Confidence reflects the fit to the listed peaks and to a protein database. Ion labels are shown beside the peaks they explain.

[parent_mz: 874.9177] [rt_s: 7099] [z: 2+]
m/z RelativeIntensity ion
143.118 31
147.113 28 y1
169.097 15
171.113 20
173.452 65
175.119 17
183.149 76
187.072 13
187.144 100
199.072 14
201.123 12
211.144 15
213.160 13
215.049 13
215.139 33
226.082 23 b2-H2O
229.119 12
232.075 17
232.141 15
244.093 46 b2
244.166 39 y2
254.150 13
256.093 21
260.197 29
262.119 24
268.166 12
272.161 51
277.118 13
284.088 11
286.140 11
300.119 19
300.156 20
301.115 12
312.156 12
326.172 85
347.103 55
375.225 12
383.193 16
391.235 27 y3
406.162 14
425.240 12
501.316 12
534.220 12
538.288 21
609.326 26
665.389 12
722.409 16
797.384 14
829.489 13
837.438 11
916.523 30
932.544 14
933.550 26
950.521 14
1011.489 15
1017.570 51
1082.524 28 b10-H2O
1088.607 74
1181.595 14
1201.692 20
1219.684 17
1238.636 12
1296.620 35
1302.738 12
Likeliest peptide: ENPIDVADVFEEFPK
Confidence: 0.90
Modified residues: none
Formula: C80H117N17O27
Monoisotopic mass: 1747.8305 Da
Error: -5.5 ppm
Backbone bonds with an ion: 4 of 14
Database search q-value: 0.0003
Precursor neutral mass: 1747.821 Da
Residues whose order the peaks leave open: E1-N2, P3-E12
Apparently also in the isolation window: FGGADTLATSNTIAAAIR/2 at m/z 875.46, with 175.119 y1, 262.119 b3, 501.316 y5, 829.489 y8, 916.523 y9, 1017.570 y10, 1088.607 y11, 1201.692 y12, 1302.738 y13

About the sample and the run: Origin (species): Fusobacterium nucleatum subsp. nucleatum ATCC 23726. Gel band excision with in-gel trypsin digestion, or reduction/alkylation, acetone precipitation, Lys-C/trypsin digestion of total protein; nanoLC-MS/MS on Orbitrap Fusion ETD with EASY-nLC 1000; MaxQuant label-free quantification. Experimental condition: strain: ATCC 23726; material: cells; genome: NZ_CP028109.1. Protein digestion was performed with trypsin. Acquired on Orbitrap Fusion with HCD.